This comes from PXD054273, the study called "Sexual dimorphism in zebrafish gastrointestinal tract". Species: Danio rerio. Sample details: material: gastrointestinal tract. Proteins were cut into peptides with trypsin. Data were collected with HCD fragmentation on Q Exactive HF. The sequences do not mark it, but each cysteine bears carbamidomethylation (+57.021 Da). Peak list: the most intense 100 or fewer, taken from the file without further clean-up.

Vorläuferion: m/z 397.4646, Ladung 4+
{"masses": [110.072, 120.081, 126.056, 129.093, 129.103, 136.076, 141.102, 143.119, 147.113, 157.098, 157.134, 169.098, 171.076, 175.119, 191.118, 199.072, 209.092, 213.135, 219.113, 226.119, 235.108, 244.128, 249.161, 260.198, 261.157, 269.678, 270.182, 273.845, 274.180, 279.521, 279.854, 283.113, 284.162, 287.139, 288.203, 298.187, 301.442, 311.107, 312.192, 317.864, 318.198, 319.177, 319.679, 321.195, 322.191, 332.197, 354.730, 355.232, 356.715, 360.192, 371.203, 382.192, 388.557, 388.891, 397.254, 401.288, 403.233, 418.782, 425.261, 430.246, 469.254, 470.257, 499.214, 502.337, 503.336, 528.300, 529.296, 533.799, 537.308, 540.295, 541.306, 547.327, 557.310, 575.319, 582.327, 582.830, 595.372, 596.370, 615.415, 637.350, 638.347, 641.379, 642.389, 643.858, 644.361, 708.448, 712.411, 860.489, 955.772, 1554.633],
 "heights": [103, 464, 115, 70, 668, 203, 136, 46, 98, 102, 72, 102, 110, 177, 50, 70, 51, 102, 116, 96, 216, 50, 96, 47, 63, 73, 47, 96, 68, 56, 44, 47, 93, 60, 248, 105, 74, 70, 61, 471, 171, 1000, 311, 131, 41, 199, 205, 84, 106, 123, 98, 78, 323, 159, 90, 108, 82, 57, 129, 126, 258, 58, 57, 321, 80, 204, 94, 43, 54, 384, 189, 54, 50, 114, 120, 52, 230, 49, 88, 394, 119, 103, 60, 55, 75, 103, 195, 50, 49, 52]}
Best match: M[+15.9949]YLPDDKLGLHLR
Posterior probability: 99%
Other candidates: n/a
Modified residues: oxidation on M1
Precursor error: +0.4 ppm
Matched intensity: 29%
Cleavages seen: 11 of 12
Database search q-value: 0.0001
Observed mass: 1585.829 Da
Order not fixed by the main ion series: M1-Y2
Matched peaks:
175.119,y1
288.203,y2
425.261,y3
213.135,y3++
269.678,y4++
595.372,y5
298.187,y5++
708.448,y6
354.730,y6++
418.782,y7++
279.521,y7+++
317.864,y8+++
533.799,y9++
582.327,y10++
388.557,y10+++
311.107,b2
360.192,b3-CH4SO
283.113,a2
110.072,immonium H
136.076,immonium Y
270.182,y4++ M+1
279.854,y7+++ M+1
318.198,y8+++ M+1
355.232,y6++ M+1
388.891,y10+++ M+1
582.830,y10++ M+1
596.370,y5 M+1